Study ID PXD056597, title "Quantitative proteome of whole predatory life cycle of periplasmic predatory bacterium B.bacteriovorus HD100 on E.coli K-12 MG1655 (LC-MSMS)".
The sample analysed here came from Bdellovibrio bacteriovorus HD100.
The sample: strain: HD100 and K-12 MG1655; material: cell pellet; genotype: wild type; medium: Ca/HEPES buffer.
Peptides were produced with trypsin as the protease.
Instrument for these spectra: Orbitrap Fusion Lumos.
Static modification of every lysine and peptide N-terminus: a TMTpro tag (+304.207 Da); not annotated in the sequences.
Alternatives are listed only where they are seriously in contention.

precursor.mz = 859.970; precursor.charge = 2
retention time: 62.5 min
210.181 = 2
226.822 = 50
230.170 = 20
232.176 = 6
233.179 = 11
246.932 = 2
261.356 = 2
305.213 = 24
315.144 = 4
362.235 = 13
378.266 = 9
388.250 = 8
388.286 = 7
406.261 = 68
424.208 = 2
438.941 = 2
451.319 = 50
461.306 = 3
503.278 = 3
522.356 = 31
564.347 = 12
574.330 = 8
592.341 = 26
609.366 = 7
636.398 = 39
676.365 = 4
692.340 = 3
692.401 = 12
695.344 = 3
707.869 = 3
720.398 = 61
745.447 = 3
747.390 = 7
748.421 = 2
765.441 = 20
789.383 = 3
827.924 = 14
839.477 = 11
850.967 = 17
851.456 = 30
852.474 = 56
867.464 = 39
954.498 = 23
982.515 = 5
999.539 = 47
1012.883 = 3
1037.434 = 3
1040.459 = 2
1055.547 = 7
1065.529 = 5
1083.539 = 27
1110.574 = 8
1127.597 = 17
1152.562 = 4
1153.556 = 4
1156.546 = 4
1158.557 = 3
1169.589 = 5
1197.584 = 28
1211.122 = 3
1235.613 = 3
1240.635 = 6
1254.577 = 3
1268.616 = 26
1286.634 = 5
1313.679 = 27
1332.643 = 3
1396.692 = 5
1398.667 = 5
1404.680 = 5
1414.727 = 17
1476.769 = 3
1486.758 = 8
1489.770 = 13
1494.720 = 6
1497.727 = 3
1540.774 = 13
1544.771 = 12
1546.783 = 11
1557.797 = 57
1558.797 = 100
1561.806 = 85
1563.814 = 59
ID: TWQFSENAK
Match confidence: 99%
PTMs: only the fixed ones
Elemental formula: C66[13C]14H121N15[15N]4O22
Explained intensity: 54%
Cleavages seen: 8 of 8
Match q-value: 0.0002
Taxon: Bdellovibrio bacteriovorus
Observed mass: 1717.925 Da
Peak assignments: 406.26 -> b1 | 720.40 -> b3 | 852.47 -> y5 | 451.32 -> y1 | 999.54 -> y6 | 867.46 -> b4 | 636.40 -> y3 | 522.36 -> y2 | 851.46 -> prec-NH3++ | 1197.58 -> b7 | 1313.68 -> y8 | 1083.54 -> b6 | 592.34 -> b2 | 1268.62 -> b8 | 305.21 -> whole tag | 954.50 -> b5 | 765.44 -> y4 | 850.97 -> prec-H2O++ | 1127.60 -> y7 | 692.40 -> a3 | 564.35 -> a2 | 839.48 -> a4 | 378.27 -> a1 | 1110.57 -> y7-NH3 | 574.33 -> b2-H2O | 1055.55 -> a6 | 1065.53 -> b6-H2O | 1169.59 -> a7 | 982.52 -> y6-NH3 | 315.14 -> internal WQ | 748.42 -> y4-NH3